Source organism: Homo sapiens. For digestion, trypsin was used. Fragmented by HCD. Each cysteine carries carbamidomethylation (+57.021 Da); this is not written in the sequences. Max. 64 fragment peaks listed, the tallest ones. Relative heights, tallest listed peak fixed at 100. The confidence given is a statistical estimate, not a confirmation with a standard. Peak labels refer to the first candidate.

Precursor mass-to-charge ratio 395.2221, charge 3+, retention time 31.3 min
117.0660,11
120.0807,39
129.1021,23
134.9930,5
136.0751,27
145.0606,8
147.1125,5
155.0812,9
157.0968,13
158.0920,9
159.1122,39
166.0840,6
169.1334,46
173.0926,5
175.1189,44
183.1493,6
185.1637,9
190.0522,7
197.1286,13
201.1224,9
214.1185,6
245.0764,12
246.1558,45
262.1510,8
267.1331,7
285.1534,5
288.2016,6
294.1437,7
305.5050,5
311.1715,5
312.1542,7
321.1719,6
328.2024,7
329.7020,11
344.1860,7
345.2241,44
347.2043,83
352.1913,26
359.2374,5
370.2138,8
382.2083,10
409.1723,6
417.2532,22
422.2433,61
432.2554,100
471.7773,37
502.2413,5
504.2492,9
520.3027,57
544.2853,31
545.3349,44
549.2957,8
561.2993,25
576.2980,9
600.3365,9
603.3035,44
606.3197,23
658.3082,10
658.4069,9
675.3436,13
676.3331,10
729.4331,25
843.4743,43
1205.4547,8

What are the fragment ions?
y1 175.12; y3 417.25; y5 658.41; y5 2+ 329.70; y6 729.43; y7 843.47; y7 2+ 422.24; y8 2+ 471.78; y9 2+ 520.30; y9 3+ 347.20; b2 145.06; y1-NH3 158.09; a2 117.07; a3 214.12; int VNA 285.15; int PVN 311.17; int PVNA 382.21

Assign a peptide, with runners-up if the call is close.
1. GSPVNALQNKR [confident, 99%]